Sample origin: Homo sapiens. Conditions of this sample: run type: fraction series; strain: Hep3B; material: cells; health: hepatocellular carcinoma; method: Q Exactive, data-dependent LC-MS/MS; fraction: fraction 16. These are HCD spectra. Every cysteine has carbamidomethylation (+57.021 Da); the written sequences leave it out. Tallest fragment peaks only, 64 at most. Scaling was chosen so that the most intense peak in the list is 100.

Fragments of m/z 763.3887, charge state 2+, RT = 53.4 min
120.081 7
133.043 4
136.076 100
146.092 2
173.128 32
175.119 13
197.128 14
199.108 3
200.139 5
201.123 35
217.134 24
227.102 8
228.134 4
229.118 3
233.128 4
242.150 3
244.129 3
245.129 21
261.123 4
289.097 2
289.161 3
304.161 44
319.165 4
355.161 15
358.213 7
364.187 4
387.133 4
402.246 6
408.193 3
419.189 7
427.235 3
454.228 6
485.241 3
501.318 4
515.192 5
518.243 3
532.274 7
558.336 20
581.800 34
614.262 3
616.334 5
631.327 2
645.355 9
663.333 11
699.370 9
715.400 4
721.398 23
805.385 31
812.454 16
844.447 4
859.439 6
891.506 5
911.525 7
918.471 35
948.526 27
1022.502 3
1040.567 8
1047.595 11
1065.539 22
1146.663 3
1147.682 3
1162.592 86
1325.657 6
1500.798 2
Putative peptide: SLYPFLCLLDER
Estimated confidence: confident, 99%
Mods: only the fixed ones | Molecular formula: C70H108N16O20S | Error: -1.2 ppm | Bonds covered: 10 of 11 | Protein match: DNA-directed RNA polymerase, mitochondrial (POLRMT, O00411) | Species: Homo sapiens | Precursor neutral mass: 1524.763 Da | Stretches of unproven order: S1-L2
Fragment ions:
175.119  y1 +R
304.161  y2 +E
419.189  y3 +D
532.274  y4 +L
645.355  y5 +L
805.385  y6 +C
918.471  y7 +L
1065.539  y8 +F
1162.592  y9 +P
581.800  y9++
1325.657  y10 +Y
663.333  y10++
201.123  b2 +SL
364.187  b3 +Y
721.398  b6 +PFL
173.128  a2
217.134  PF-CO internal
229.118  LD internal
233.128  YP-CO internal
245.129  PF internal
261.123  YP internal
358.213  PFL internal
408.193  YPF internal
518.243  PFLC internal
631.327  PFLCL internal
120.081  imm. F
133.043  imm. C(cam)
136.076  imm. Y